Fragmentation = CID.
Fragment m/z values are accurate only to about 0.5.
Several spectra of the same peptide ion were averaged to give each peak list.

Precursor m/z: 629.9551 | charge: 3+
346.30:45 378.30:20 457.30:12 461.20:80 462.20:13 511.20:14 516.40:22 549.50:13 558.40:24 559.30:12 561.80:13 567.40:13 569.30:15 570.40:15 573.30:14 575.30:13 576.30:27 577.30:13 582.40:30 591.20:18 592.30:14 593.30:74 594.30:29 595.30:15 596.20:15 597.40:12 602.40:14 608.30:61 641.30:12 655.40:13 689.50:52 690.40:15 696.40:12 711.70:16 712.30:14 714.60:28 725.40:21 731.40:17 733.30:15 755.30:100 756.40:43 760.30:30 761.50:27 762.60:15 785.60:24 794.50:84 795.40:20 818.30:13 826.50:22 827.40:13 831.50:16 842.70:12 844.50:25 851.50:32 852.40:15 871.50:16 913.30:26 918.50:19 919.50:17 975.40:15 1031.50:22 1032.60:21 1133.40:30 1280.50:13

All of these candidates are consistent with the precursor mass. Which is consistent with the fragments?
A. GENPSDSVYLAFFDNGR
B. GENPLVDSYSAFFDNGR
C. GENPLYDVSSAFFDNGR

The answer is B. Matched b and y ions stand at 10 for A, 17 for B and 15 for C.

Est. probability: 0.99
What each peak is: {"y6": 755.30, "y14++": 794.50, "y4": 461.20, "b6-NH3": 593.30, "y5": 608.30, "y12++": 689.50, "y3": 346.30, "y6 iso1": 756.40, "y15++": 851.50, "y10++": 582.40, "b11": 1133.40, "b6-NH3 iso1": 594.30, "b13++": 714.60, "y8": 913.30, "b11-H2O++": 558.40, "y7": 826.50, "b7": 725.40, "y6++": 378.30, "b9": 975.40, "b5": 511.20, "y4 iso1": 462.20, "b12": 1280.50, "y7 iso1": 827.40, "b11++": 567.40, "y8++": 457.30}